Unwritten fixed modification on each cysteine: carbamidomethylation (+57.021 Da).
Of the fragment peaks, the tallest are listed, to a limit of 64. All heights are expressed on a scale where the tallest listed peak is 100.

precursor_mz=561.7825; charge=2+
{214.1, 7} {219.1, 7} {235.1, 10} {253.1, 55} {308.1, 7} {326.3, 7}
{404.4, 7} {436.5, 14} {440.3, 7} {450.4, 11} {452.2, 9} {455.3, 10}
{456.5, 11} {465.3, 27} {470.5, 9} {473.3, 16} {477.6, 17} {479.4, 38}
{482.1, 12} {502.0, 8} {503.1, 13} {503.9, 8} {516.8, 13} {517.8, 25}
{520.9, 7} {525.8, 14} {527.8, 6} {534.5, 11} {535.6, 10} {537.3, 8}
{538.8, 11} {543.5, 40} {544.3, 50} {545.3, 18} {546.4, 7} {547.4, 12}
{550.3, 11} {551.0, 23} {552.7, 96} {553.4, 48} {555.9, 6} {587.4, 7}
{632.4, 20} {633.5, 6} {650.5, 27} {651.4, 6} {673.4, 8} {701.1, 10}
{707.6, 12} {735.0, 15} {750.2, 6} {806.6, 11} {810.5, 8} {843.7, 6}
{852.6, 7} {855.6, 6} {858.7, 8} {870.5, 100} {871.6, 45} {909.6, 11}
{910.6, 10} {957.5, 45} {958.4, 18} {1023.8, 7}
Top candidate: VNVHSIGYSF
Estimated confidence: 99%
Alternatives: none found
Formula: C52H75N13O15
Theoretical neutral mass: 1121.5506 Da
Matched intensity: 48%
Cleavages seen: 7 of 9
Precursor neutral mass: 1121.550 Da
Peptide ends: one end was not made by the enzyme
Order taken from the database: V1-N2, G7-Y8
Annotated peaks:
{214.1, 7}(b2+) {219.1, 7}(n/a) {235.1, 10}(y2-H2O+) {253.1, 55}(y2+) {308.1, 7}(n/a) {326.3, 7}(n/a)
{404.4, 7}(n/a) {436.5, 14}(n/a) {440.3, 7}(n/a) {450.4, 11}(b4+) {452.2, 9}(n/a) {455.3, 10}(y4-H2O+ or y8++)
{456.5, 11}(n/a) {465.3, 27}(n/a) {470.5, 9}(n/a) {473.3, 16}(y4+) {477.6, 17}(n/a) {479.4, 38}(b9++)
{482.1, 12}(n/a) {502.0, 8}(n/a) {503.1, 13}(n/a) {503.9, 8}(n/a) {516.8, 13}(n/a) {517.8, 25}(n/a)
{520.9, 7}(n/a) {525.8, 14}(n/a) {527.8, 6}(n/a) {534.5, 11}(n/a) {535.6, 10}(n/a) {537.3, 8}(b5+)
{538.8, 11}(n/a) {543.5, 40}(n/a) {544.3, 50}(n/a) {545.3, 18}(n/a) {546.4, 7}(n/a) {547.4, 12}(n/a)
{550.3, 11}(n/a) {551.0, 23}(n/a) {552.7, 96}(parent-H2O++) {553.4, 48}(n/a) {555.9, 6}(n/a) {587.4, 7}(n/a)
{632.4, 20}(b6-H2O+) {633.5, 6}(n/a) {650.5, 27}(b6+) {651.4, 6}(b6+ isotope) {673.4, 8}(y6+) {701.1, 10}(n/a)
{707.6, 12}(n/a) {735.0, 15}(n/a) {750.2, 6}(n/a) {806.6, 11}(n/a) {810.5, 8}(y7+) {843.7, 6}(n/a)
{852.6, 7}(b8-H2O+) {855.6, 6}(n/a) {858.7, 8}(n/a) {870.5, 100}(b8+) {871.6, 45}(b8+ isotope) {909.6, 11}(y8+)
{910.6, 10}(n/a) {957.5, 45}(b9+) {958.4, 18}(b9+ isotope) {1023.8, 7}(n/a)

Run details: Organism of origin: Canis lupus familiaris. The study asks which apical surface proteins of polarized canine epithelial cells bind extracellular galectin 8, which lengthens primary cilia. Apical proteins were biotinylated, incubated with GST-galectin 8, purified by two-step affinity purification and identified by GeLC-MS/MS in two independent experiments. Protein cleavage by trypsin. Spectra were recorded on LTQ Orbitrap Elite using CID fragmentation. Fragment masses are of low resolution, good to about 0.5 m/z.